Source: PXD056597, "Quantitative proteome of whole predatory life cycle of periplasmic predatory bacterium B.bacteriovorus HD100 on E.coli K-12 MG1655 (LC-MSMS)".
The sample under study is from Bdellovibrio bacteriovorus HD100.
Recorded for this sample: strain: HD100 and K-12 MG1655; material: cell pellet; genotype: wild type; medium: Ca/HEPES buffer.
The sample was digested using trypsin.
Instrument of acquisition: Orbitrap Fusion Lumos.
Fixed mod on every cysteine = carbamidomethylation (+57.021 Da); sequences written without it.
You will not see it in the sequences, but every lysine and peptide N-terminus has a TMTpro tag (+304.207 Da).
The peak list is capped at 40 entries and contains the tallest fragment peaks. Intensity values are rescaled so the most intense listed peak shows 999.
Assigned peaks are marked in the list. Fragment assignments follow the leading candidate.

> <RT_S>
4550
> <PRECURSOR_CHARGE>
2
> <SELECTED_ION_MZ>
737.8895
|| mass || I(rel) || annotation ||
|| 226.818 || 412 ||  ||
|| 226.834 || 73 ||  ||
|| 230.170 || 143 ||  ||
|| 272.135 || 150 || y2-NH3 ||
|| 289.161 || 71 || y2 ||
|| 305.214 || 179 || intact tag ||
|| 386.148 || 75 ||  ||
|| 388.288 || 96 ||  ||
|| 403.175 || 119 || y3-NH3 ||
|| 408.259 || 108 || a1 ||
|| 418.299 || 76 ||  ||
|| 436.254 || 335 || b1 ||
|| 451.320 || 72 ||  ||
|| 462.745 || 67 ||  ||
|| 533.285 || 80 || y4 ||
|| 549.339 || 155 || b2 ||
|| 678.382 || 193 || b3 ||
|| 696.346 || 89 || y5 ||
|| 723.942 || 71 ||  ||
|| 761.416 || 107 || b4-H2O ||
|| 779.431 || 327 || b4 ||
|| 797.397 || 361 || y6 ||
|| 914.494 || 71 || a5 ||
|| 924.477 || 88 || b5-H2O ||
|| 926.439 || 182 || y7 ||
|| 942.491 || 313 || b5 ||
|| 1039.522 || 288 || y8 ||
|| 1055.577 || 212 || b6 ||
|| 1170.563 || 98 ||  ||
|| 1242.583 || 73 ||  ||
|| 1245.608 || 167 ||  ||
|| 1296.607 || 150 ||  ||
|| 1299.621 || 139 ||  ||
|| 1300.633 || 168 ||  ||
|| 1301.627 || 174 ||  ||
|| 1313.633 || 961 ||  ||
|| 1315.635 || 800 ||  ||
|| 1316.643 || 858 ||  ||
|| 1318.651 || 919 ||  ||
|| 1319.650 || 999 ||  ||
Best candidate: MIETYLMNR
Conf.: secure
Chemical formula: C58[13C]7H108N14[15N]2O18S2 | Calculated monoisotopic mass: 1473.7644 Da | Mass error: +0.0 ppm | Intensity explained: 34% | Bonds covered: 7 of 8 | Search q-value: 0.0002 | From protein: Probable GTP-binding protein EngB (engB, Q6MPP2) | Residues: 102-110 | Taxon: Bdellovibrio bacteriovorus | Measured neutral mass: 1473.764 Da | Order taken from the database: N8-R9